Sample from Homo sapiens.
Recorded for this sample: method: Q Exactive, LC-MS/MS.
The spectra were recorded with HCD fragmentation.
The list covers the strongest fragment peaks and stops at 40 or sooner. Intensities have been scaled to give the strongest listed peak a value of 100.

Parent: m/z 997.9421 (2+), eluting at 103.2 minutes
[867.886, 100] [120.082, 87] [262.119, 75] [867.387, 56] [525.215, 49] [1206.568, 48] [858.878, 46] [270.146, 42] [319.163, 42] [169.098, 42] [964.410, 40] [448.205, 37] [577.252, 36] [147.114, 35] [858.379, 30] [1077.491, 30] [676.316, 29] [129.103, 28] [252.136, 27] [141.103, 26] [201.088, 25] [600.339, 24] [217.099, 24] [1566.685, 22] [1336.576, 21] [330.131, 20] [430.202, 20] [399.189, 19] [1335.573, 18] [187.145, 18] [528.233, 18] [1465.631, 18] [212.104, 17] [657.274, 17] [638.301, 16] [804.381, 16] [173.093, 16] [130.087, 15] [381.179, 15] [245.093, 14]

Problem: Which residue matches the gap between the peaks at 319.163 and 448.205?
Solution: Gap 129.042: glutamate (E), residue mass 129.043.

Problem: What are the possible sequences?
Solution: FNPATEEELC(+57.02)QVEEGDK
Estimated confidence: near certain

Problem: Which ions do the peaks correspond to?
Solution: Imm-F at 120.082; y1-H2O at 129.103; y1-NH3 at 130.087; PA-CO internal at 141.103; y1 at 147.114; PA internal at 169.098; AT internal at 173.093; NP internal at 212.104; b2-NH3 at 245.093; PAT-H2O internal at 252.136; b2 at 262.119; PAT internal at 270.146; y3 at 319.163; PATE internal at 399.189; y4 at 448.205; PATEE internal at 528.233; y5 at 577.252; PATEEE internal at 657.274; y6 at 676.316; y7 at 804.381; y15-H2O(2+) at 858.379; y15-NH3(2+) at 858.878; y15(2+) at 867.387; y15(2+) iso1 at 867.886; y8 at 964.410; y9 at 1077.491; y11 at 1335.573; y11 iso1 at 1336.576

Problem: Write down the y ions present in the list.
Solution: y1, y3, y4, y5, y6, y7, y8, y9, y11 and y15.

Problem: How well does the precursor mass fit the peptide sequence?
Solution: The m/z should be 997.9360 in theory, so the error is +6.1 ppm.

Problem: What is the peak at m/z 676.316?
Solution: m/z 676.316 is identified as y6, representing the last 6 residues (VEEGDK), charge 1+.